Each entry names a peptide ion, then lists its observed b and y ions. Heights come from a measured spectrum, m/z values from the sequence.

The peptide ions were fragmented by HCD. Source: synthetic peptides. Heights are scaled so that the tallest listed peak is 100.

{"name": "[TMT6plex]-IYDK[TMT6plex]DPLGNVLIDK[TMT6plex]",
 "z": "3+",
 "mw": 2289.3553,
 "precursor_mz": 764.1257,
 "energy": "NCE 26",
 "mz": [343.254, 376.276, 489.805, 491.303, 506.318, 547.318, 599.374, 604.387, 621.345, 652.387, 680.897, 717.471, 737.919, 787.453, 816.539, 835.516, 843.995, 893.030, 900.537, 930.582, 958.051, 974.561, 987.604, 1093.629, 1197.740],
 "intensity": [4, 14, 1, 7, 1, 100, 1, 9, 8, 9, 4, 13, 11, 21, 2, 13, 14, 2, 6, 2, 11, 5, 4, 2, 23],
 "label": ["b1", "y1", "b4²⁺", "y2", "b2", "b5²⁺", "y9²⁺", "y3", "b3", "b7²⁺", "b8²⁺", "y4", "b9²⁺", "b10²⁺", "y5", "y11²⁺", "b11²⁺", "y12²⁺", "b12²⁺", "y6", "b13²⁺", "y13²⁺", "y7", "b5", "y9"]}

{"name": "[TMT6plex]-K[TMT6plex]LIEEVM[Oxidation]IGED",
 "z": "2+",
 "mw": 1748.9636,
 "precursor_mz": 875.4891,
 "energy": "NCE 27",
 "mz": [263.087, 320.109, 433.193, 536.344, 580.228, 585.879, 587.428, 659.396, 679.297, 700.512, 715.938, 744.449, 808.970, 813.596, 942.639, 1071.681, 1170.750, 1317.785],
 "intensity": [2, 3, 8, 13, 6, 30, 4, 100, 1, 3, 57, 27, 41, 5, 4, 7, 13, 7],
 "label": ["y2", "y3", "y4", "b5²⁺", "y5", "b6²⁺", "b1", "b7²⁺", "y6", "b2", "b8²⁺", "b9²⁺", "b10²⁺", "b3", "b4", "b5", "b6", "b7"]}

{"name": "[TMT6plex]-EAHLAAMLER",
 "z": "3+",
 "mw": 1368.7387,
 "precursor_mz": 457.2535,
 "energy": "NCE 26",
 "mz": [175.119, 284.158, 304.162, 340.700, 359.213, 376.219, 402.226, 411.737, 417.246, 430.250, 470.755, 477.257, 506.274, 533.799, 548.286, 567.309, 598.321, 619.323, 680.393, 690.360, 803.444],
 "intensity": [11, 100, 3, 47, 6, 40, 2, 26, 11, 24, 2, 5, 2, 1, 23, 84, 2, 67, 2, 95, 21],
 "label": ["y1", "b3²⁺", "y2", "b4²⁺", "b1", "b5²⁺", "y7²⁺", "b6²⁺", "y3", "b2", "y8²⁺", "b7²⁺", "y9²⁺", "b8²⁺", "y4", "b3", "b9²⁺", "y5", "b4", "y6", "y7"]}

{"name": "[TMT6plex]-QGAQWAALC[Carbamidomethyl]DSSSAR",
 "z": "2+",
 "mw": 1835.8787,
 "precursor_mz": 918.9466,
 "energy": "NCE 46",
 "mz": [175.119, 246.156, 333.188, 358.229, 415.250, 420.220, 486.287, 507.252, 614.346, 622.279, 782.310, 800.425, 871.462, 895.394, 942.500, 966.431, 1037.468, 1223.547, 1479.665],
 "intensity": [88, 16, 12, 70, 72, 12, 76, 87, 100, 7, 4, 29, 22, 3, 12, 4, 5, 1, 1],
 "label": ["y1", "y2", "y3", "b1", "b2", "y4", "b3", "y5", "b4", "y6", "y7", "b5", "b6", "y8", "b7", "y9", "y10", "y11", "y14"]}

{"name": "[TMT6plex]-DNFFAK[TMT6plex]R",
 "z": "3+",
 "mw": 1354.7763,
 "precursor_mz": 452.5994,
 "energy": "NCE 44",
 "mz": [175.119, 302.211, 345.197, 375.745, 449.279, 459.240, 506.301, 603.414, 606.308, 750.482, 753.377, 824.414],
 "intensity": [76, 5, 60, 5, 5, 100, 19, 2, 41, 2, 15, 6],
 "label": ["y1", "y3²⁺", "b1", "y4²⁺", "y5²⁺", "b2", "y6²⁺", "y3", "b3", "y4", "b4", "b5"]}

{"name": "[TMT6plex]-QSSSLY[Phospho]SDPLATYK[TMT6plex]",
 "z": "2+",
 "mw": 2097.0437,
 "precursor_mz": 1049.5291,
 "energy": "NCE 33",
 "mz": [358.229, 376.276, 445.261, 532.293, 539.339, 619.325, 640.387, 711.424, 732.409, 824.508, 921.561, 975.439, 1036.588, 1062.471, 1123.620, 1177.498, 1366.649, 1387.634, 1458.672, 1479.733, 1566.765, 1653.797, 1722.782, 1740.829],
 "intensity": [27, 36, 15, 15, 24, 13, 29, 20, 13, 2, 100, 7, 6, 3, 8, 64, 4, 6, 5, 3, 4, 3, 2, 4],
 "label": ["b1", "y1", "b2", "b3", "y2", "b4", "y3", "y4", "b5", "y5", "y6", "b6", "y7", "b7", "y8", "b8", "y9", "b10", "b11", "y10", "y11", "y12", "b13", "y13"]}

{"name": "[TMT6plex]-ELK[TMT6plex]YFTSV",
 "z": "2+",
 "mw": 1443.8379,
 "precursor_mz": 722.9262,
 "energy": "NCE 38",
 "mz": [205.118, 306.166, 359.213, 472.297, 496.813, 570.347, 620.871, 664.387, 829.555, 973.556, 992.618, 1086.640, 1139.687],
 "intensity": [11, 3, 60, 30, 75, 100, 70, 37, 7, 12, 6, 23, 4],
 "label": ["y2", "y3", "b1", "b2", "b4²⁺", "b5²⁺", "b6²⁺", "b7²⁺", "b3", "y6", "b4", "y7", "b5"]}

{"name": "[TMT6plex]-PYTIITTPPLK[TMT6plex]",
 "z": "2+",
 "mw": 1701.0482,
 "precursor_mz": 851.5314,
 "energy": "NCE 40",
 "mz": [327.223, 376.276, 489.360, 490.286, 586.413, 591.334, 683.465, 704.418, 784.513, 817.502, 885.561, 918.550, 998.645, 1019.597, 1111.729],
 "intensity": [2, 34, 7, 24, 29, 55, 100, 41, 9, 23, 6, 12, 4, 3, 2],
 "label": ["b1", "y1", "y2", "b2", "y3", "b3", "y4", "b4", "y5", "b5", "y6", "b6", "y7", "b7", "y8"]}

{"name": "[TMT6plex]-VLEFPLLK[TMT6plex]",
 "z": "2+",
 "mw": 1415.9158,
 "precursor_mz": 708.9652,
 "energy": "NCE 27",
 "mz": [329.239, 376.276, 442.323, 489.360, 571.365, 602.444, 699.497, 718.434, 846.565, 928.570, 975.608, 1041.655, 1088.692],
 "intensity": [58, 33, 29, 9, 66, 3, 100, 91, 50, 5, 19, 16, 40],
 "label": ["b1", "y1", "b2", "y2", "b3", "y3", "y4", "b4", "y5", "b6", "y6", "b7", "y7"]}

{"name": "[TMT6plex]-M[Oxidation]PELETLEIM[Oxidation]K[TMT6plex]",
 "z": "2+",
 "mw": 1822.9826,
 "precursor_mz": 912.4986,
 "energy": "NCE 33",
 "mz": [376.276, 377.206, 523.311, 603.301, 636.395, 716.385, 724.399, 765.438, 845.428, 878.522, 946.475, 979.570, 1059.559, 1108.612, 1188.602, 1221.696, 1301.686, 1447.792],
 "intensity": [50, 100, 18, 9, 15, 3, 10, 15, 17, 12, 7, 15, 6, 13, 14, 11, 7, 33],
 "label": ["y1", "b1", "y2", "b3", "y3", "b4", "y10²⁺", "y4", "b5", "y5", "b6", "y6", "b7", "y7", "b8", "y8", "b9", "y10"]}